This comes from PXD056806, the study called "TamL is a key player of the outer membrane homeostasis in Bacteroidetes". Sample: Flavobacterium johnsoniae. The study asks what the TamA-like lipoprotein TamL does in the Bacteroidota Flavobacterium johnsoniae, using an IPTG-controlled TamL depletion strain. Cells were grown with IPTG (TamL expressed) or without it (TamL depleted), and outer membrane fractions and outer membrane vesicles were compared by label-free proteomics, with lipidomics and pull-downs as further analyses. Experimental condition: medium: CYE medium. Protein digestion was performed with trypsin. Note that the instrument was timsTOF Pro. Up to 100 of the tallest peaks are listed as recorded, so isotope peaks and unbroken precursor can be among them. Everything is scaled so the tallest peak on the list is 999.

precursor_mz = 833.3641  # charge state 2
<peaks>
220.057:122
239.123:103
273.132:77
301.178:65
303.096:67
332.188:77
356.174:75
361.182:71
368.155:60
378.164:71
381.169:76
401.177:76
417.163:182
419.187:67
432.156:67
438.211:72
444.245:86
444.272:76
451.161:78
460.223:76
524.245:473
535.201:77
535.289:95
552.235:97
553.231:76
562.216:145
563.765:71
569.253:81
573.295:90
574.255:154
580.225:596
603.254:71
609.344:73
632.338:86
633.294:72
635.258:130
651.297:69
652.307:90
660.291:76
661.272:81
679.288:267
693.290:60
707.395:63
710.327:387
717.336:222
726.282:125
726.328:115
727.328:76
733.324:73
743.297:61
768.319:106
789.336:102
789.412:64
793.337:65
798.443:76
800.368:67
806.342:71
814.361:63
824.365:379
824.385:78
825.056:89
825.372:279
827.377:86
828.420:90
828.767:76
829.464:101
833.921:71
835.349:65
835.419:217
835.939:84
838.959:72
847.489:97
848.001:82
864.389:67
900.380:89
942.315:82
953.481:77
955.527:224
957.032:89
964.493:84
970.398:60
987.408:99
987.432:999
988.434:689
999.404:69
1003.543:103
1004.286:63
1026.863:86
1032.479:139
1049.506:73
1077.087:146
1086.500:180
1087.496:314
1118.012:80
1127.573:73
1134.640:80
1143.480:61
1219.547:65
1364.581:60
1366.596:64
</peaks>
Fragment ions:
987.432 y7+
988.434 y7+ M+1
580.225 b5+
524.245 y4+
710.327 y5+
824.365 y6+
825.372 y6+ M+1
679.288 b6+
417.163 b4+
1086.500 y8+
562.216 b5-H2O+
361.182 y3+
378.164 int. DYV
651.297 a6+
693.290 y5-NH3+
970.398 y7-NH3+
1364.581 y10+
Sequence: DVSDYVYNWYGER (0.99)
Elemental formula: C76H100N18O25 | Precursor error: +1.8 ppm | Explained intensity: 40% | Bond coverage: 8 of 12 | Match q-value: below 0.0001 | From protein: TonB-dependent receptor, plug (Fjoh_3179, A5FF33) | Residues: 392-404 | Species: Flavobacterium johnsoniae